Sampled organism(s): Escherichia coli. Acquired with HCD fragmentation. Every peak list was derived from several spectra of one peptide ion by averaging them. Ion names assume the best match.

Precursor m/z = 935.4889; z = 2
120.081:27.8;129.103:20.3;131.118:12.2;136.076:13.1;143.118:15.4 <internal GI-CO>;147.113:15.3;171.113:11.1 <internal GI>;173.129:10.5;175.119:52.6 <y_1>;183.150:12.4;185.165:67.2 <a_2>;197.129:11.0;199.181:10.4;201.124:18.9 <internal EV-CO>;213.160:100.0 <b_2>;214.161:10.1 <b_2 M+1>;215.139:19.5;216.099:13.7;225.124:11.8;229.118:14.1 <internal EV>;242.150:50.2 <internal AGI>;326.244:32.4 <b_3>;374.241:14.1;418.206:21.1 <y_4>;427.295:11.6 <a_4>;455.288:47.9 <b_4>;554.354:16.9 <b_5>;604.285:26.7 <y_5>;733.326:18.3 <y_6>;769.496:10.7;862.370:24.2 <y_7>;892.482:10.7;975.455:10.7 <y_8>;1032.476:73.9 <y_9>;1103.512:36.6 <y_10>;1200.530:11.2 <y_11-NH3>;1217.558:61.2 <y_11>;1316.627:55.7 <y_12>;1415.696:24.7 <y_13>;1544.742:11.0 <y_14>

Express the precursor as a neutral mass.
With 1.00728 as the proton mass, (m/z − 1.00728) × 2 = 1868.963 Da.

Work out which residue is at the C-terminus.
That is arginine (R).

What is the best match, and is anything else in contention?
1. LVLEVVNAGIEEWGADR, firm

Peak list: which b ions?
b2, b3, b4 and b5.